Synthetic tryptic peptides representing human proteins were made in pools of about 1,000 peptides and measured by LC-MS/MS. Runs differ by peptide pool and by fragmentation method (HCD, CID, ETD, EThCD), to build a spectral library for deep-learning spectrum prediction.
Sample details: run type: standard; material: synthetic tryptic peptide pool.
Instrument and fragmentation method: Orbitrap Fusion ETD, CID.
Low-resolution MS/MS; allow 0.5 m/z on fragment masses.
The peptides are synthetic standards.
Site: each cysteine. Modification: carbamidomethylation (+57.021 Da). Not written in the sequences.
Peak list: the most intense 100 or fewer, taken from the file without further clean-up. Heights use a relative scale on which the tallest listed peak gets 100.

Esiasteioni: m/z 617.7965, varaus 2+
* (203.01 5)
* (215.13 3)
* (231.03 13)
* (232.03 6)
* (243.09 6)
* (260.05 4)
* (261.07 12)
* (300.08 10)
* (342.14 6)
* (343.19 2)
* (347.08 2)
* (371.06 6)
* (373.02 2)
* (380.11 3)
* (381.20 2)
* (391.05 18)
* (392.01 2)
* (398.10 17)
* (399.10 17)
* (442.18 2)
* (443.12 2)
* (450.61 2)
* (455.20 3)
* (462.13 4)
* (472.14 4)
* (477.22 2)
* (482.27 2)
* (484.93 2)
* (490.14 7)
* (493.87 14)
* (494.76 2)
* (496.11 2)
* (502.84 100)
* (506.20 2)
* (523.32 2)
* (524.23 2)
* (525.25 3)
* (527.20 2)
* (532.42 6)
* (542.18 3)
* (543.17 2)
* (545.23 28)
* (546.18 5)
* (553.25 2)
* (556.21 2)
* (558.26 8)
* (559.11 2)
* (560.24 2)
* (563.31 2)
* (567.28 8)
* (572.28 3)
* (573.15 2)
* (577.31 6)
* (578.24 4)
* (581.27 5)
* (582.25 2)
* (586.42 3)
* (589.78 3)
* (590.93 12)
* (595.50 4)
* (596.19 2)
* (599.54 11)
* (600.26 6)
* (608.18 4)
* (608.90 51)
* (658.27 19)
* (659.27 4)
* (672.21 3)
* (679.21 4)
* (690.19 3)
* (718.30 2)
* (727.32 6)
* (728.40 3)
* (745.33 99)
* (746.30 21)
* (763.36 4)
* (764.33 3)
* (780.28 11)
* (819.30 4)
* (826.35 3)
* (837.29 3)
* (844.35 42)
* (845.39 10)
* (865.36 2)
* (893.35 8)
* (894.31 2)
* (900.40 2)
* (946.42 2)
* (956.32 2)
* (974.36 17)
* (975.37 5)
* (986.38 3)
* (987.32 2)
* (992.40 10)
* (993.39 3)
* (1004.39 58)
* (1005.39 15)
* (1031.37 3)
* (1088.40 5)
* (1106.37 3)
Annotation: 203.01 a2, 231.03 b2, 243.09 y3-H2O, 261.07 y3, 373.02 b3-H2O, 380.11 y4-H2O, 391.05 b3, 392.01 b3 isotope, 398.10 y4, 462.13 a4, 472.14 b4-H2O, 490.14 b4, 493.87 y9-H2O 2+, 502.84 y9 2+, 545.23 y5, 546.18 y5 isotope, 608.90 parent-H2O 2+, 658.27 y6, 659.27 y6 isotope, 672.21 b6-H2O, 690.19 b6, 727.32 y7-H2O, 728.40 y7-H2O isotope, 745.33 y7, 746.30 y7 isotope, 819.30 b7-H2O, 826.35 y8-H2O, 837.29 b7, 844.35 y8, 845.39 y8 isotope, 946.42 a8, 956.32 b8-H2O, 974.36 b8, 975.37 b8 isotope, 986.38 y9-H2O, 1004.39 y9, 1005.39 y9 isotope, 1031.37 b9, 1088.40 b10
Rank 1: TECVSLFHGGK - 99%
PTMs: only the fixed ones
Intensity explained: 71%
Bond coverage: 9 of 10
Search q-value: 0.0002
Observed mass: 1233.578 Da
Residues the ladder does not order: T1-E2